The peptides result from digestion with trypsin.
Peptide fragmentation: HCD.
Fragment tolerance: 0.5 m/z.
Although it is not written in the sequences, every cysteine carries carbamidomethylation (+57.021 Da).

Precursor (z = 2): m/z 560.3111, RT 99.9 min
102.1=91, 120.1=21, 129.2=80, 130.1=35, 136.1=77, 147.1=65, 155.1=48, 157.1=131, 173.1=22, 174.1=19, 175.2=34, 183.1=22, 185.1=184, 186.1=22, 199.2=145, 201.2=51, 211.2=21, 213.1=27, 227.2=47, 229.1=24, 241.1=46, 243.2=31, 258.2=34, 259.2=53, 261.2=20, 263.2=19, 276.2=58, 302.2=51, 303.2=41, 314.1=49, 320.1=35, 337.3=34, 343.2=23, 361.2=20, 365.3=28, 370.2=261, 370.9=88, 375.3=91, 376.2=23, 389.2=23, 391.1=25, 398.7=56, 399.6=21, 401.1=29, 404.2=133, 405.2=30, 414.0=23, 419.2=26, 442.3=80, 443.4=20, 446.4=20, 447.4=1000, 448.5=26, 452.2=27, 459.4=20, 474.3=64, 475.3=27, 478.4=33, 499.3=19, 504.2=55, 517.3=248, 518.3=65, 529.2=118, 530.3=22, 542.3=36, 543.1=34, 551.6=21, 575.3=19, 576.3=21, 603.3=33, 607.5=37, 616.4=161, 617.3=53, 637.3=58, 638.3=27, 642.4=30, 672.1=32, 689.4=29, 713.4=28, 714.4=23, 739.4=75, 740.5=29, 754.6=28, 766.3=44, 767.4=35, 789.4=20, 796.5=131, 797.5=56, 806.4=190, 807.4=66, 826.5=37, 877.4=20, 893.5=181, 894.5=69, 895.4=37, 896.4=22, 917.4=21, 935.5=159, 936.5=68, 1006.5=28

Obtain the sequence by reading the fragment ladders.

Precursor at m/z 560.3111 and 2+, hence neutral mass 1118.608 Da.

y ions read from the C-terminal end; the starting point is water plus a proton (19.018):
y1 175.2: +156.2 = R
y2 303.2: +128.0 = K/Q
y3 404.2: +101.0 = T
y4 517.3: +113.1 = L/I
y5 616.4: +99.1 = V
y 806.4: +190.0 = an unread stretch
y 935.5: +129.1 = E
y 1006.5: +71.0 = A
From the end of the y ladder to the whole peptide (MH+): 113.1 = L/I

b ladder (N-terminus first), start = proton (1.007):
b2 185.1: +184.1 = possibly A + L/I, or P + S
b3 314.1: +129.0 = E
b 504.2: +190.1 = an unread stretch
b 603.3: +99.1 = V

Result: LAE{190.1}VLT(K/Q)R, incomplete where a mass is shown. Any L could be I.

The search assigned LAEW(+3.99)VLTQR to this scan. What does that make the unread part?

190.1 = W(+3.99) (calculated 190.074)
The whole peptide comes to 1118.608 Da, against 1118.608 measured.

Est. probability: 0.90
Peak identities: a2 at 157.1, y1 at 175.2, b2 at 185.1, y2 at 303.2, b3 at 314.1, y3 at 404.2, y3+i at 405.2, y4-H2O at 499.3, b4 at 504.2, y4 at 517.3, y4+i at 518.3, b5 at 603.3, y5 at 616.4, y5+i at 617.3, y6 at 806.4, y6+i at 807.4, y7 at 935.5, y7+i at 936.5, y8 at 1006.5